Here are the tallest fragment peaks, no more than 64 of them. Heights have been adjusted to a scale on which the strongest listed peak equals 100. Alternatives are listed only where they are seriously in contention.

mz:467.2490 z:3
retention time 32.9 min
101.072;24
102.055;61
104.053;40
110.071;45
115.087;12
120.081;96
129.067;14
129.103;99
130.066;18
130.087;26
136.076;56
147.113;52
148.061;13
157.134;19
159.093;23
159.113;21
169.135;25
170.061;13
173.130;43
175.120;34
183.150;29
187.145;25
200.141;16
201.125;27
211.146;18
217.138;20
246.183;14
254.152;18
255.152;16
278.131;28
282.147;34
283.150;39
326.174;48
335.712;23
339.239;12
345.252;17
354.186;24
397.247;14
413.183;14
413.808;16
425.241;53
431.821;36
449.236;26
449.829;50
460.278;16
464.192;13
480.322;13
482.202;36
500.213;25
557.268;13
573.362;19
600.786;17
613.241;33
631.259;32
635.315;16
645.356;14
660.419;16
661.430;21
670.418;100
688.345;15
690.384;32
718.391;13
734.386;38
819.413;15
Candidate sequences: {"STHSSMVPIDVVK": "very strong, 99%"}
PTMs: none | Formula: C60H102N16O20S | Intensity explained: 40% | Cleavages seen: 9 of 12 | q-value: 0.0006 | Protein's organism: Saccharomyces cerevisiae | Measured neutral mass: 1398.725 Da | Order not shown by the fragments: S1-S4
Fragment ions:
Imm-M: 104.053
Imm-H: 110.071
y1-H2O: 129.103
y1-NH3: 130.087
y1: 147.113
y3²⁺: 173.130
y2: 246.183
int(PID): 326.174
y6²⁺: 335.712
y3: 345.252
b4: 413.183
int(VPID): 425.241
y4: 460.278
b5-H2O: 482.202
b5: 500.213
y5: 573.362
b6-H2O: 613.241
b6: 631.259
y6: 670.418

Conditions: This one is from Saccharomyces cerevisiae. Recorded for this sample: material: mitochondria; genotype: wild type; method: Orbitrap Exploris 480, DDA positive mode. Peptides were produced with trypsin as the protease. The method of fragmentation was HCD.